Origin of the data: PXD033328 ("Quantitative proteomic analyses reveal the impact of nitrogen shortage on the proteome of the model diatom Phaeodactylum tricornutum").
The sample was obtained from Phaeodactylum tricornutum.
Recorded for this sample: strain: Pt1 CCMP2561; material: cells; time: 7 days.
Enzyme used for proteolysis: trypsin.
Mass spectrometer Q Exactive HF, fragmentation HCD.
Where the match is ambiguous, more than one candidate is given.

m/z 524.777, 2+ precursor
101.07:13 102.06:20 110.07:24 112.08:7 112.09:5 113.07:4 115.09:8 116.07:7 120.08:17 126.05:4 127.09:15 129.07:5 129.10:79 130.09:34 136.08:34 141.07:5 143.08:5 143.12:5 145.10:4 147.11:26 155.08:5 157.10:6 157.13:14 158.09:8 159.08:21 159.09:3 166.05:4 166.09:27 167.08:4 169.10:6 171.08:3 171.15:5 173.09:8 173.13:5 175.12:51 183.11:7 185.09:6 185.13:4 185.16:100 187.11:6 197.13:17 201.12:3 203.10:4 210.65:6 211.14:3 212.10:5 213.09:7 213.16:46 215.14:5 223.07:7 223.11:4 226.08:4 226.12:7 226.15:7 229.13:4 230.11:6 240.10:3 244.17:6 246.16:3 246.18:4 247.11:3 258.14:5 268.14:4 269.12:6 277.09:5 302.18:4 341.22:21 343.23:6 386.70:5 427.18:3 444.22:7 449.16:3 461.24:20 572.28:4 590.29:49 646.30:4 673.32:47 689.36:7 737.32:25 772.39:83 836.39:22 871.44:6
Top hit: LVVM(+15.99)ENTAR
Probability: 99%
Chemical formula: C43H77N13O15S; Calculated mass: 1047.5383 Da; Matched intensity: 45%; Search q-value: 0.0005; Protein: Small ribosomal subunit protein bS16c (rps16, Q5D704); Protein's organism: Phaeodactylum tricornutum; Measured neutral mass: 1047.539 Da
Ion assignments: 102.06 [imm E]; 112.09 [imm R-NH3]; 158.09 [y1-NH3+]; 175.12 [y1+]; 185.16 [a2+]; 213.16 [b2+]; 229.13 [y2-NH3+]; 246.16 [y2+]; 444.22 [y4-NH3+]; 461.24 [y4+]; 572.28 [y5-H2O+]; 590.29 [y5+]; 673.32 [y6-CH4SO+]; 737.32 [y6+]; 772.39 [y7-CH4SO+]; 836.39 [y7+]